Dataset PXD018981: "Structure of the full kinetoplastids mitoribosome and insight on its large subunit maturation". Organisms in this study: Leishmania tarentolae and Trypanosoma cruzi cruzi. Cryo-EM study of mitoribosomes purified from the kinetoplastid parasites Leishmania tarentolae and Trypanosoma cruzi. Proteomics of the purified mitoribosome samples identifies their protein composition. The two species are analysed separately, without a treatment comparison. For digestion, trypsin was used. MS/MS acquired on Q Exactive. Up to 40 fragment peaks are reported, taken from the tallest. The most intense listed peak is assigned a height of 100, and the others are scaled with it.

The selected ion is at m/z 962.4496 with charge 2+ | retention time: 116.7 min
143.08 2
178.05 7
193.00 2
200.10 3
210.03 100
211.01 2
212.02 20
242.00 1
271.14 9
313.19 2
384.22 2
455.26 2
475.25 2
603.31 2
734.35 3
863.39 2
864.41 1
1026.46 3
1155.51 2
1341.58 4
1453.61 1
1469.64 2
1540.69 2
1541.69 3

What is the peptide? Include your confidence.
AAQLAQWEYEMQAQEK
Conf.: near certain

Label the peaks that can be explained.
143.08: b2; 271.14: b3; 313.19: internal AQL; 384.22: b4; 455.26: b5; 475.25: y4; 603.31: y5; 734.35: y6; 863.39: y7; 1026.46: y8; 1155.51: y9; 1341.58: y10; 1469.64: y11; 1540.69: y12; 1541.69: y12 isotope

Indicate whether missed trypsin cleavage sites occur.
Zero.

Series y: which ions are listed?
y4, y5, y6, y7, y8, y9, y10, y11 and y12.

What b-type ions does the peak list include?
b2, b3, b4 and b5.

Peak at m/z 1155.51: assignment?
Peak m/z 1155.51 -> y9: the last 9 residues (EYEMQAQEK), charge 1+.